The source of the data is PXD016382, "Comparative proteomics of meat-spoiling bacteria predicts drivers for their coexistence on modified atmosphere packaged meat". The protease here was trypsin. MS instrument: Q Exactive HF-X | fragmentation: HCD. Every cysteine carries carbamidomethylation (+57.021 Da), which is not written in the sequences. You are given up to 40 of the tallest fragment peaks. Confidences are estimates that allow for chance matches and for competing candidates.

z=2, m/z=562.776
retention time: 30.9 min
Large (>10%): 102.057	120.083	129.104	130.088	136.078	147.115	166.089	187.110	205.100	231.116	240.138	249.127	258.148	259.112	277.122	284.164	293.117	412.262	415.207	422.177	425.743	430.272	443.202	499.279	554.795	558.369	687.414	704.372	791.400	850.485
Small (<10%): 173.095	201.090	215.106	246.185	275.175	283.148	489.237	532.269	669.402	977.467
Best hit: FGESEGKDQK [confident]
Modified residues: none; Calculated monoisotopic mass: 1123.5146 Da; Explained intensity: 25%; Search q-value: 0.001; Termini: one end was not made by the enzyme
Explained peaks:
* 102.057 = immonium E
* 120.083 = immonium F
* 129.104 = y1-H2O
* 130.088 = y1-NH3
* 147.115 = y1
* 205.100 = b2
* 258.148 = y2-NH3
* 275.175 = y2
* 489.237 = y9++
* 704.372 = y6
* 791.400 = y7
* 977.467 = y9